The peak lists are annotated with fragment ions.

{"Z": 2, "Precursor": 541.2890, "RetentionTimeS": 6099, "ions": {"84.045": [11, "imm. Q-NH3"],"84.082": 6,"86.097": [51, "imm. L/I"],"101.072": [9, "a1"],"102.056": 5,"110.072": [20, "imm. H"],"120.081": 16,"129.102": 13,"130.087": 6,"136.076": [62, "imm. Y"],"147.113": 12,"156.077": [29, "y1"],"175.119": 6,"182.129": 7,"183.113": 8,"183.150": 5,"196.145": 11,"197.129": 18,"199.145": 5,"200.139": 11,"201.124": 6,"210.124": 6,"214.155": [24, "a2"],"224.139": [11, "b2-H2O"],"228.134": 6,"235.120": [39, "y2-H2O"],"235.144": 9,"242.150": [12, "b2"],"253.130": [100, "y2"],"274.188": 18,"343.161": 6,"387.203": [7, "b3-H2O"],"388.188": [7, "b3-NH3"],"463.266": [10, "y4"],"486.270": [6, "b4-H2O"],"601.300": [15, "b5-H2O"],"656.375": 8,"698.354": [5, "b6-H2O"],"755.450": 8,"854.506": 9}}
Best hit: QLYVDPIPH [high, 98%]
Monoisotopic mass: 1080.5604 Da; Precursor mass error: +2.8 ppm; Matched intensity: 67%; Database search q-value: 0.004; From protein: Uncharacterized protein (tag-18, Q22508); Protein positions: 88-96; Protein's organism: Caenorhabditis elegans; Specificity: one end was not made by the enzyme; Order not shown by the fragments: Q1-L2, Y3-D5, P6-I7

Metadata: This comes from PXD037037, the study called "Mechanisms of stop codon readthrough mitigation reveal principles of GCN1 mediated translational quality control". Species listed for the study: Caenorhabditis elegans and Homo sapiens. The digesting enzyme was trypsin. The mass spectrometer used was Q Exactive HF, with HCD as the fragmentation method.